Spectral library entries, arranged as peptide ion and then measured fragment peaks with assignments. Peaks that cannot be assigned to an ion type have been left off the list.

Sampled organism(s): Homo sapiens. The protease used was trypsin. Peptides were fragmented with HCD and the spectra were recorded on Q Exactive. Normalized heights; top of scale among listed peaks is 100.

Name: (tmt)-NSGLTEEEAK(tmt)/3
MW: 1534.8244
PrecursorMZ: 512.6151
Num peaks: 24
203.103 11 int(TE-CO)
213.087 9 int(TE-H2O)
230.170 87 tag ion
231.097 14 int(TE)
241.081 20 int(EE-H2O)
259.093 8 int(EE)
344.212 9 b1
376.276 94 y1
431.245 15 b2
447.312 79 y2
460.272 11 a3
488.266 100 b3
558.345 14 y3-H2O
573.356 38 a4
576.355 42 y3
601.351 56 b4
674.401 4 a5
684.388 29 b5-H2O
687.387 14 y4-H2O
702.397 28 b5
705.399 23 y4
803.448 4 a6
831.438 26 b6
960.484 5 b7
Probability correct: 99%

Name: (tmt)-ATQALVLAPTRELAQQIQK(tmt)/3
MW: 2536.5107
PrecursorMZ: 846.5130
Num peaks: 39
230.170 100 tag ion
273.212 22 a1
301.151 9 int(TQA)
301.208 31 b1
374.260 7 a2
376.276 52 y1
402.256 21 b2
502.318 10 a3
504.335 40 y2
530.314 27 b3
573.356 7 a4
601.352 48 b4
617.419 21 y3
714.436 55 b5
745.479 11 y4
770.952 11 y11++
771.457 14 y11++ isotope
806.475 9 y12++
806.975 10 y12++ isotope
813.505 45 b6
840.840 10 precursor-NH3+++
863.019 10 y13++
863.519 15 y13++ isotope
873.536 11 y5
912.547 6 y14++
913.050 9 y14++ isotope
926.586 24 b7
944.571 9 y6
961.065 11 b16++
961.559 20 b16++ isotope
969.091 6 y15++
969.592 10 y15++ isotope
997.626 26 b8
1004.604 5 y16++
1017.598 7 b17++
1018.103 10 b17++ isotope
1057.658 5 y7
1611.934 6 y12
1612.935 7 y12 isotope
Probability correct: 99%

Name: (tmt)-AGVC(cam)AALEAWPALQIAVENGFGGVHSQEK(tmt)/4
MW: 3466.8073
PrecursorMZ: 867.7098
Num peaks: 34
120.081 15 immonium F
141.103 28 int(PA-CO)
159.092 80 immonium W
169.097 62 int(PA)
185.129 7 int(AL)
230.171 21 tag ion
242.150 16 int(LQ)
243.134 13 int(LE)
282.182 22 int(PAL)
313.187 12 int(ALQ)
376.276 20 y1
410.241 47 int(PALQ)
457.299 12 b3
505.318 16 y2
523.325 15 int(PALQI)
617.326 22 b4
633.379 18 y3
637.837 6 y10++
688.367 38 b5
694.862 13 y11++
720.411 47 y4
731.413 7 a6
759.405 100 b6
808.911 7 y13++
857.463 35 y5
872.483 27 b7
1001.530 52 b8
1070.578 20 y8
1072.567 78 b9
1230.655 14 a10
1258.645 20 b10
1274.666 6 y10
1517.761 15 y12
1616.835 6 y13
Probability correct: 99%